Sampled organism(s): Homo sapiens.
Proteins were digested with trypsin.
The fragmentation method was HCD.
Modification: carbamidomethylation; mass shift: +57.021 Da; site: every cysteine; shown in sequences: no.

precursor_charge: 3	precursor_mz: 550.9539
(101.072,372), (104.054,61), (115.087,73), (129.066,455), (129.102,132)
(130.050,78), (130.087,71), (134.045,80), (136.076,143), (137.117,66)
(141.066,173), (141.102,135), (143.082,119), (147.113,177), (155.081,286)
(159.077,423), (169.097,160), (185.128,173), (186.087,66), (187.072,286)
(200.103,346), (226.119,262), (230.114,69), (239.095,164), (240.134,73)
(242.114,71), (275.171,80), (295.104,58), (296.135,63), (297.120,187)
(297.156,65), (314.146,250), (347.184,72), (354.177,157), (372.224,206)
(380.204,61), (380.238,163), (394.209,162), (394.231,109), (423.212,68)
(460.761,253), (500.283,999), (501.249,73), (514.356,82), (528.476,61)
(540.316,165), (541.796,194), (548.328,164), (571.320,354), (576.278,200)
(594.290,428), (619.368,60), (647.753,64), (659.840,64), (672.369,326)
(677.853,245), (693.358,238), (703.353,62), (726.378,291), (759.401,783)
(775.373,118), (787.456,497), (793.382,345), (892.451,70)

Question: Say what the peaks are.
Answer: 147.11 (y1+); 275.17 (y2+); 500.28 (y4+); 571.32 (y5+); 672.37 (y6+); 759.40 (y7+); 380.20 (y7++); 677.85 (y14++); 726.38 (y15++); 129.07 (b2+); 200.10 (b3+); 297.16 (b4+); 394.21 (b5+); 793.38 (b10+); 892.45 (b11+); 129.10 (y1-H2O+); 130.09 (y1-NH3+); 775.37 (b10-H2O+); 101.07 (a2+); 141.07 (int(SA-H2O)); 141.10 (int(AP-CO)); 159.08 (int(SA)); 169.10 (int(AP)); 226.12 (int(PQ)); 242.11 (int(PSG)); 354.18 (int(PQQ))

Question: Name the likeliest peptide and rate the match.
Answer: AGAPPPSGSAVSTAPQQK (99%)

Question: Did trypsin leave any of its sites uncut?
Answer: No, none.